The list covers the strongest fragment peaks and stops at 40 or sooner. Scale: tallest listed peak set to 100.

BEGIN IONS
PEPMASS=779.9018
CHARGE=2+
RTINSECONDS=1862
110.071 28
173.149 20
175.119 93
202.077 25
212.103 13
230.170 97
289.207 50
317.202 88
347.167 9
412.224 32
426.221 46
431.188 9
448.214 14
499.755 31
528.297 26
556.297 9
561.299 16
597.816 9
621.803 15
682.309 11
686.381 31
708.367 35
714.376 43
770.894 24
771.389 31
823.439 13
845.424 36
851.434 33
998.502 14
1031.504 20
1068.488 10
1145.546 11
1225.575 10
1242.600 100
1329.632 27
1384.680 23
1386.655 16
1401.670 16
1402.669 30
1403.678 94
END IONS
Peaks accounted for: y1 (175.119), y3 (347.167), y4 (448.214), y5 (561.299), y6 (708.367), y7 (845.424), y8 (1031.504), y9 (1145.546), y10 (1242.600), y10^2 (621.803), b1 (317.202), b3 (528.297), b4 (714.376), b5 (851.434), b5^2 (426.221), b6 (998.502), b6^2 (499.755), b7^2 (556.297), b10 (1384.680), y4-NH3 (431.188), y10-NH3 (1225.575), b8-H2O^2 (597.816), a1 (289.207), a4 (686.381), a5 (823.439), p-H2O^2 (770.894), p-NH3^2 (771.389), int(PN) (212.103), int(PNWHF) (682.309), H immonium (110.071), whole tag (230.170)
Proposed peptide: (tmt)-SPNWHFLTGDR
Certainty: 99%
PTMs: a TMT 6/10/11-plex tag on the N-terminus
Precursor error: -0.0 ppm
Explained intensity: 79%
Bonds covered: 9 of 10
Precursor neutral mass: 1557.789 Da

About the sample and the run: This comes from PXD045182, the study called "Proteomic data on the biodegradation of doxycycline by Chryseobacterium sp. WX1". The sample material stems from Chryseobacterium sp. P567. Conditions of this sample: strain: WX1; material: cells; time: 24 h; medium: doxycycline degradation medium. Protein digestion was performed with trypsin. Spectra were recorded on Orbitrap Exploris 480 using HCD fragmentation.